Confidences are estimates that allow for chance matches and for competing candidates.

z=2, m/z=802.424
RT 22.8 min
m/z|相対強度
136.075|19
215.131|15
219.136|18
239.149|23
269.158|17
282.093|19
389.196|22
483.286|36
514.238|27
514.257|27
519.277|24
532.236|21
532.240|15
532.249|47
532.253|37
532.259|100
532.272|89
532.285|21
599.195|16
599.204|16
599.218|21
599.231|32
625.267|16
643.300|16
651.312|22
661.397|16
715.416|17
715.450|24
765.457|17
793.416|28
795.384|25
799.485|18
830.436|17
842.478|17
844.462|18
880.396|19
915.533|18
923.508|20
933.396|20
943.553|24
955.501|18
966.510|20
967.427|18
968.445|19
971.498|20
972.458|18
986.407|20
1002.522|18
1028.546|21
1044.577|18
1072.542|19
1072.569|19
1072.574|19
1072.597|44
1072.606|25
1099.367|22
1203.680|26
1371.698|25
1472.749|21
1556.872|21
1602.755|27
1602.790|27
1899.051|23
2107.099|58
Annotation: y5 at 532.259, b8 at 844.462, b9 at 943.553, b10 at 1072.597, b13 at 1371.698, b14 at 1472.749, y5-H2O at 514.257, y6-H2O at 643.300, b3-H2O at 269.158, b5-H2O at 483.286, precursor-H2O 2+ at 793.416
Proposed sequence: TGKTITLEVEPSDTI (0.90)
Elemental formula: C69H118N16O27; Intensity explained: 22%; Bonds covered: 5 of 14; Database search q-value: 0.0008; Order taken from the database: T1-E8, P11-D13

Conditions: Sample species: Homo sapiens. Sample conditions: run type: fraction series; strain: IHW09052; material: HLA-homozygous B lymphoblastoid cells; medium: RPMI with 15% fetal bovine serum and sodium pyruvate; extract: HLA-DQ-bound peptides (SPVL3 antibody affinity eluate); fraction: RP-HPLC fraction 22. Protease treatment was omitted before the peptides were measured. Spectrometer: TripleTOF 5600.